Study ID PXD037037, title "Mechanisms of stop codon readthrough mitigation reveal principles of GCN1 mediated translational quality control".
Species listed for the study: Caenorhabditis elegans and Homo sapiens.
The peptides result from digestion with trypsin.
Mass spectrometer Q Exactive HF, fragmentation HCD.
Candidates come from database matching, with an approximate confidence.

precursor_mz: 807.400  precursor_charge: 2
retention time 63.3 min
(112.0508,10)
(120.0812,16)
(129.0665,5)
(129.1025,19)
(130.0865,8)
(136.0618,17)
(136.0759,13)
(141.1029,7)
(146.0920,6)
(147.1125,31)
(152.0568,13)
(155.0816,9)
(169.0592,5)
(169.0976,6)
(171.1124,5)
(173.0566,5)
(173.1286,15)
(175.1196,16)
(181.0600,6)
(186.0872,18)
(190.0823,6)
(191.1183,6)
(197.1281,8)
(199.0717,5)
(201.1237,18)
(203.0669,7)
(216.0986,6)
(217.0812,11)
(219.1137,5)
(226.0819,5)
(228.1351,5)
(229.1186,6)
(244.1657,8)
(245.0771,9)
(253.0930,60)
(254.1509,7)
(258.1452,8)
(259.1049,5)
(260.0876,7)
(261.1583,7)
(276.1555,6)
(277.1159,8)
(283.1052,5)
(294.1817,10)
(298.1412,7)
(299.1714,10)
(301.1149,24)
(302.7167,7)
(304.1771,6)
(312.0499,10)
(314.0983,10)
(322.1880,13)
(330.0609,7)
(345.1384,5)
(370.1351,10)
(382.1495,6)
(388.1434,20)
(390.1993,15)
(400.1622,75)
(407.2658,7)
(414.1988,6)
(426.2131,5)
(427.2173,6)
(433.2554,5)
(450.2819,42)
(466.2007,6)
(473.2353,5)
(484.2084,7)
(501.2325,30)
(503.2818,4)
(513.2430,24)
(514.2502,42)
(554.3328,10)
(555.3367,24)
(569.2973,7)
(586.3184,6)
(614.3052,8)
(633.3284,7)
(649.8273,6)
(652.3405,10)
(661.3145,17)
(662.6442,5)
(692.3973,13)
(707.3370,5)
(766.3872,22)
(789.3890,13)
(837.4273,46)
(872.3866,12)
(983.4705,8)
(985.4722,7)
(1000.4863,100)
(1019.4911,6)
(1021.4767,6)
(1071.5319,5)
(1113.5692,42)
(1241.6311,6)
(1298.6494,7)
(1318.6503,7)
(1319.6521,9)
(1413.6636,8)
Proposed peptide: LSDGQIYANSDFRK (confidence 0.99)
Modified residues: none; Elemental formula: C70H108N20O24; Calculated monoisotopic mass: 1612.7845 Da; Explained intensity: 42%; Bonds covered: 10 of 13; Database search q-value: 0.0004; Protein: Gamma-glutamyltranspeptidase 1 (C53D5.5, Q9N5V4); Residues: 620-633; Measured neutral mass: 1612.785 Da
Fragment matches:
* 120.0812 = immonium F
* 129.1025 = y1-18
* 130.0865 = y1-17
* 136.0759 = immonium Y
* 147.1125 = y1
* 173.1286 = a2
* 201.1237 = b2
* 260.0876 = int(SDG)
* 298.1412 = b3-18
* 299.1714 = int(GQI)
* 301.1149 = int(DGQ)
* 388.1434 = int(SDGQ)
* 414.1988 = int(DGQI)
* 433.2554 = y3-17
* 450.2819 = y3
* 473.2353 = a5
* 484.2084 = b5-17
* 501.2325 = b5
* 649.8273 = y11^2
* 652.3405 = y5
* 707.3370 = y12^2
* 766.3872 = y6
* 837.4273 = y7
* 983.4705 = y8-17
* 1000.4863 = y8
* 1113.5692 = y9
* 1241.6311 = y10
* 1298.6494 = y11
* 1413.6636 = y12